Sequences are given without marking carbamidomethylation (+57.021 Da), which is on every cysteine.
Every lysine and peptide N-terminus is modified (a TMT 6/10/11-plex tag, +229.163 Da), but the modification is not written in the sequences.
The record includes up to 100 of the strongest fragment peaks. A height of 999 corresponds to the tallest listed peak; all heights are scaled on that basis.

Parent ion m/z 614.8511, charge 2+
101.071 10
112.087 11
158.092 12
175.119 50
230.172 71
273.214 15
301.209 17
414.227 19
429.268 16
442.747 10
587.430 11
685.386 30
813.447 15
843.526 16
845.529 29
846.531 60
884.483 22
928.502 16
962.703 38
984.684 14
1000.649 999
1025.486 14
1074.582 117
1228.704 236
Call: AQANAQAVAR
P(correct): 90%
Formula: C48[13C]4H90N17[15N]O16
Precursor error: -0.8 ppm
Intensity explained: 28%
Bond coverage: 6 of 9
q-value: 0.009
Protein: Ribonucleoside-diphosphate reductase (nrdA, Q0K6R1)
Location: 137-146
Protein's organism: Cupriavidus necator
Precursor neutral mass: 1227.688 Da
Peak annotations: 175.119 y1, 928.502 y9, 301.209 b1, 429.268 b2, 685.386 b5, 813.447 b6, 884.483 b7, 158.092 y1-17, 273.214 a1, 1228.704 precursor, 101.071 imm. Q, 112.087 imm. R-17, 230.172 intact tag

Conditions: Origin (species): Cupriavidus necator H16. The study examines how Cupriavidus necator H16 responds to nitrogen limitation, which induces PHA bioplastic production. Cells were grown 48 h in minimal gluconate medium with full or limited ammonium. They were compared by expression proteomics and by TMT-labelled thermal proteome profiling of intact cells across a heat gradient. Proteolysis was carried out with trypsin. The instrument was Q Exactive. Peaks come from MaxQuant's processed lists, in which most multiply charged fragments are given as 1+.